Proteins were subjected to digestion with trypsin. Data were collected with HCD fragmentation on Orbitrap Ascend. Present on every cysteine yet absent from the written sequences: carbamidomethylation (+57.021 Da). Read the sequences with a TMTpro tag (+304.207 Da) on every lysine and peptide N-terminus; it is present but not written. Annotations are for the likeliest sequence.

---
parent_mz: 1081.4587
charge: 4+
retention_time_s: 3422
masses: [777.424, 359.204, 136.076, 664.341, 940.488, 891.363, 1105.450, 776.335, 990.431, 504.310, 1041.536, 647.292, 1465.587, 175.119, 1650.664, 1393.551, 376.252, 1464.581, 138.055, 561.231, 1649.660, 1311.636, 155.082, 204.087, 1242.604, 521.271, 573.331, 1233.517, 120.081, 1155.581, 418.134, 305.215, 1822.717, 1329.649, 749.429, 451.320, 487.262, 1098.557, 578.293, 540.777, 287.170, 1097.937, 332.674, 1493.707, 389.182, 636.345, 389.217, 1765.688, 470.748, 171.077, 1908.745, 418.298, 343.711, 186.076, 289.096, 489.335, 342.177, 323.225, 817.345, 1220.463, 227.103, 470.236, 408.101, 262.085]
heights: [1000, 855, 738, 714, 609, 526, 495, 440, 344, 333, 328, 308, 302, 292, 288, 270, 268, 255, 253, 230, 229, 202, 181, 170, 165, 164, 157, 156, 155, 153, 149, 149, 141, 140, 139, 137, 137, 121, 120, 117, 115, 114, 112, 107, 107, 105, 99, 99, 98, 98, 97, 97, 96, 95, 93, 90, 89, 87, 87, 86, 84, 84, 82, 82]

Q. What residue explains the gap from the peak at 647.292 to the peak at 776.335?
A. The interval measures 129.043 and matches glutamate (E), residue mass 129.043.

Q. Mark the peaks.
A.
* 175.119 = y1
* 359.204 = y3
* 487.262 = y4
* 647.292 = y5
* 776.335 = y6
* 891.363 = y7
* 990.431 = y8
* 1105.450 = y9
* 1233.517 = y10
* 1393.551 = y11
* 1464.581 = y12
* 1649.660 = y14
* 1908.745 = y17
* 376.252 = b1
* 504.310 = b2
* 664.341 = b3
* 777.424 = b4
* 940.488 = b5
* 1041.536 = b6
* 1098.557 = b7
* 1155.581 = b8
* 1242.604 = b9
* 1329.649 = b10
* 342.177 = y3-NH3
* 470.236 = y4-NH3
* 1311.636 = b10-H2O
* 636.345 = a3
* 749.429 = a4
* 155.082 = int PG
* 262.085 = int TC
* 289.096 = int QC
* 389.182 = int PGFS
* 408.101 = int CSC
* 561.231 = int PGFSGD
* 120.081 = immonium F
* 136.076 = immonium Y
* 305.215 = whole tag
* 1465.587 = y12 13C
* 1650.664 = y14 13C

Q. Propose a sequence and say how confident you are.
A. AQCIYTGGSSYTCSCLPGFSGDGQACQDVDECQPSR (99%)

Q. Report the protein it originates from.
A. Nidogen-1 (NID1, P14543), residues 775 to 810.

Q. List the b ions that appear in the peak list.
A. b1, b2, b3, b4, b5, b6, b7, b8, b9 and b10.

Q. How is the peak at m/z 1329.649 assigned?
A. That peak, m/z 1329.649, is b10: the first 10 residues (AQCIYTGGSS), charge 1+.

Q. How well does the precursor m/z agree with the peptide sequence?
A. Referenced to the computed m/z of 1081.4583, the error is +0.4 ppm.